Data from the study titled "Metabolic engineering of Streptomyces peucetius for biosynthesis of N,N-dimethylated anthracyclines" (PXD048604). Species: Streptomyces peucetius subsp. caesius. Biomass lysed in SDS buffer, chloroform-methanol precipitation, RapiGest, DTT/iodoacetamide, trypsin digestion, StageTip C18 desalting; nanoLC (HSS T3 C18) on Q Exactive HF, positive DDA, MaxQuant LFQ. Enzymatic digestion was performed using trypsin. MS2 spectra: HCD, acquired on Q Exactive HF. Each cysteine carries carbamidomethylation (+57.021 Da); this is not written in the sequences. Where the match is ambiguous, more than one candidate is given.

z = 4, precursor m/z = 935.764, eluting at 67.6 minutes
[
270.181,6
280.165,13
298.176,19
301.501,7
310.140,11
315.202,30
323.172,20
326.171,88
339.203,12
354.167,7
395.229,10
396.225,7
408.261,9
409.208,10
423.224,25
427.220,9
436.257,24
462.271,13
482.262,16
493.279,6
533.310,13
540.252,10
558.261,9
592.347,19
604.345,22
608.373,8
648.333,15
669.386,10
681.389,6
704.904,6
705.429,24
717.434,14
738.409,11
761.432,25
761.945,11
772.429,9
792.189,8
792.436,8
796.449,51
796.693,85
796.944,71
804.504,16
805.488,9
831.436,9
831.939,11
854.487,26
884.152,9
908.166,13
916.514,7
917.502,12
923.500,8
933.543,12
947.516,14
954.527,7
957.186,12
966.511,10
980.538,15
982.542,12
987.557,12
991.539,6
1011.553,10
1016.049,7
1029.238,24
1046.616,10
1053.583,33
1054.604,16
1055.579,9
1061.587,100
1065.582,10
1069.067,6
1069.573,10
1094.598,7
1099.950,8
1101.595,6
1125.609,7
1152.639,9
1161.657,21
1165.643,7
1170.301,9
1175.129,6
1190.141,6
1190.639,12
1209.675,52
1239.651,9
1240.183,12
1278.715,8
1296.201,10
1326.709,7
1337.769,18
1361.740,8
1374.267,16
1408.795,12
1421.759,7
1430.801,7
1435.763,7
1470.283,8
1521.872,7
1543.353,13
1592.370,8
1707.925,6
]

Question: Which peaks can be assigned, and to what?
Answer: 315.20 y3 +APK | 462.27 y4 +F | 533.31 y5 +A | 604.35 y6 +A | 717.43 y7 +I | 854.49 y8 +H | 982.54 y9 +Q | 1053.58 y10 +A | 1152.64 y11 +V | 1209.68 y12 +G | 1337.77 y13 +K | 669.39 y13^2+ | 1408.80 y14 +A | 704.90 y14^2+ | 1521.87 y15 +L | 1707.93 y17 +AD | 947.52 y19^2+ +AD | 1011.55 y20^2+ +K | 1069.07 y21^2+ +D | 1125.61 y22^2+ +L | 1190.14 y23^2+ +E | 1239.65 y24^2+ +V | 1296.20 y25^2+ +L | 1374.27 y27^2+ +GV | 916.51 y27^3+ | 1430.80 y28^2+ +I | 1543.35 y30^2+ +PQ | 1029.24 y30^3+ | 1061.59 y31^3+ +P | 558.26 b5 | 1361.74 b13 | 298.18 y3-NH3 | 540.25 b5-H2O | 270.18 int. IGV | 323.17 int. PPQ | 326.17 int. PDL | 339.20 int. PQI | 396.23 int. PQIG | 423.22 int. PDLP | 436.26 int. LPPQ | 493.28 int. PPQIG | 592.35 int. PPQIGV | 608.37 int. PQIGVL | 648.33 int. PDLPPQ | 1069.57 y21^2+ M+1 | 1190.64 y23^2+ M+1

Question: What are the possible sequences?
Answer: TMPDLPPQIGVLVELDKADADLAKGVAQHIAAFAPK
Confidence in the match: 99%

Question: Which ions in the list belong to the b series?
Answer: b5 and b13.

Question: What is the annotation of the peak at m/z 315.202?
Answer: m/z 315.202, ion y3, the last 3 residues (APK), charge 1+.